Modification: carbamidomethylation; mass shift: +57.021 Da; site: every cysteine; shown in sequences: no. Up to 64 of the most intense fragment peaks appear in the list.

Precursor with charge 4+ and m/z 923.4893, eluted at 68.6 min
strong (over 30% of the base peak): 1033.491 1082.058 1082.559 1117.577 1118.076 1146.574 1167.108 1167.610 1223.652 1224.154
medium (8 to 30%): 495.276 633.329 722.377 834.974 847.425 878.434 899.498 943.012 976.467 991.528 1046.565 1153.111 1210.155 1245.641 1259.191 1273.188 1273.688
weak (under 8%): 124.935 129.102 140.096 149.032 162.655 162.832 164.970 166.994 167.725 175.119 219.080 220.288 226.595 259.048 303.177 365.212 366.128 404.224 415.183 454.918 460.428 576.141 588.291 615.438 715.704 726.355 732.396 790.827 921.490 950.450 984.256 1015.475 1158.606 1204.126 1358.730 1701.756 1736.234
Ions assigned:
mz,ion
175.119,y(1) +R
303.177,y(3) +GA
404.224,y(4) +T
633.329,y(6) +TQ
732.396,y(7) +V
847.425,y(8) +D
976.467,y(9) +E
1033.491,y(10) +G
1146.574,y(11) +L
1245.641,y(12) +V
1358.730,y(13) +L
495.276,b(9)(2+)
834.974,b(15)(2+)
899.498,b(16)(2+) +E
943.012,b(17)(2+) +S
1082.058,b(19)(2+) +YD
1117.577,b(20)(2+) +A
1167.108,b(21)(2+) +V
1223.652,b(22)(2+) +L
1273.188,b(23)(2+) +V
1015.475,y(10)-H2O
1158.606,b(21)-NH3(2+)
366.128,int SYD
415.183,int LGED
1082.559,b(19)(2+) M+1
1118.076,b(20)(2+) M+1
1167.610,b(21)(2+) M+1
1224.154,b(22)(2+) M+1
1273.688,b(23)(2+) M+1
Candidate: VLREGGIYTPALREIESYDAVLVLGEDVTQTGAR (0.99)
Modified residues: none; Formula: C162H264N44O54; Precursor mass error: +0.4 ppm; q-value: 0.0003; Protein match: NADH-quinone oxidoreductase subunit G (nuoG, Q8XCX2); Location: 355-388; Neutral mass: 3689.928 Da; Residues the ladder does not order: V1-T9, P10-I15, Y18-D19, T29-Q30, G32-A33

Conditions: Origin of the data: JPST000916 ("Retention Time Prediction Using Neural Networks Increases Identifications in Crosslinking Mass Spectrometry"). The sample was taken from Escherichia coli. E. coli K-12 lysate SEC-fractionated, crosslinked with DSS, pooled, reduced/alkylated, LysC/trypsin digested, SCX and hSAX fractionated; nano-RP C18 50 cm LC, Q Exactive HF (or Fusion Lumos), top10 stepped-HCD, precursors z=3-6. The peptides result from digestion with trypsin.